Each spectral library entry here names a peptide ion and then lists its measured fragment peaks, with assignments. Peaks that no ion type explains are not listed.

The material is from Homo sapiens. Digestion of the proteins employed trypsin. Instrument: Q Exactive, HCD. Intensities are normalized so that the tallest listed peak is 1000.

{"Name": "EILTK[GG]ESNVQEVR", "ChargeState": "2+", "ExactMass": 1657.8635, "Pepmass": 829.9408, "data": [[158.0929, 35, "y1-NH3"], [175.1194, 475, "y1"], [215.1395, 890, "a2"], [225.1240, 124, "b2-H2O"], [243.1343, 716, "b2"], [274.1879, 472, "y2"], [326.1842, 33, "TK[GG]-H2O internal"], [338.2081, 138, "b3-H2O"], [344.1949, 167, "TK[GG] internal"], [354.1776, 38, "K[GG]E-H2O internal"], [356.2182, 124, "b3"], [372.1883, 128, "K[GG]E internal"], [403.2311, 275, "y3"], [439.2579, 173, "b4-H2O"], [455.2289, 32, "TK[GG]E-H2O internal"], [457.2775, 123, "LTK[GG] internal"], [473.2378, 121, "TK[GG]E internal"], [531.2902, 426, "y4"], [586.3185, 50, "LTK[GG]E internal"], [593.3016, 43, "y9-NH3++"], [601.8120, 270, "y9++"], [630.3600, 189, "y5"], [643.3314, 51, "y10-H2O++"], [643.8277, 59, "y10-NH3++"], [652.3360, 340, "y10++"], [699.8731, 65, "y11-H2O++"], [700.3701, 77, "y11-NH3++"], [708.8774, 110, "y11++"], [744.4017, 213, "y6"], [813.4214, 40, "y7-H2O"], [820.9385, 40, "precursor-H2O++"], [821.4353, 61, "precursor-NH3++"], [942.4686, 84, "y8-H2O"], [960.4778, 1000, "y8"], [1185.5945, 41, "y9-NH3"], [1202.6171, 345, "y9"], [1286.6416, 33, "y10-NH3"], [1303.6661, 256, "y10"], [1416.7532, 72, "y11"]]}
Confidence in the match: very strong